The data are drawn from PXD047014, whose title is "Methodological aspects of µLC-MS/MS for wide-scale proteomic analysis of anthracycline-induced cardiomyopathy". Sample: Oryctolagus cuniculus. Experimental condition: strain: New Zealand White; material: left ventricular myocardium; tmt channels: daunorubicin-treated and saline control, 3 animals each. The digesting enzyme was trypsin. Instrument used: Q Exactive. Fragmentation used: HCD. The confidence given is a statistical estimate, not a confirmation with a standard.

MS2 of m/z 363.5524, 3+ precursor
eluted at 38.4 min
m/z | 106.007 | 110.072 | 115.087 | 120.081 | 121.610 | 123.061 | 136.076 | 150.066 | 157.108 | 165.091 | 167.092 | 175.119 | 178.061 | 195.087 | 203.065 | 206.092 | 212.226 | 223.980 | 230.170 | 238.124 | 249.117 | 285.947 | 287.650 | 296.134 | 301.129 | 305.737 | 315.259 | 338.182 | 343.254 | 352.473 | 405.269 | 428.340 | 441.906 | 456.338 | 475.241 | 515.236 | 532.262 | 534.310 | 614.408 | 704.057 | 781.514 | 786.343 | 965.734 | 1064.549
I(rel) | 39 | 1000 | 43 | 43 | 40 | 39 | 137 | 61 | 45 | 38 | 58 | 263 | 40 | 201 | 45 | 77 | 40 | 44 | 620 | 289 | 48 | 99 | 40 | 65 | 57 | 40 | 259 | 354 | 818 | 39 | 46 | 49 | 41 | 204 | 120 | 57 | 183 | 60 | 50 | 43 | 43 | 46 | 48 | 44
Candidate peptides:
- (tmt)-LLTGHYR - high, 99%
Chemical formula: C47[13C]4H82N13[15N]O12 | Calculated mass: 1087.6341 Da | Precursor error: +1.1 ppm | Matched intensity: 80% | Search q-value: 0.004 | Species: Oryctolagus cuniculus | Measured neutral mass: 1087.635 Da | Stretches of unproven order: none
Peak labels:
imm H: 110.072
imm Y: 136.076
y1-H2O: 157.108
internal GH-CO: 167.092
y1: 175.119
internal GH: 195.087
whole tag: 230.170
y3^2+: 238.124
internal TGH: 296.134
internal HY: 301.129
a1: 315.259
y2: 338.182
b1: 343.254
a2: 428.340
b2: 456.338
y3: 475.241
y4-NH3: 515.236
y4: 532.262
b4: 614.408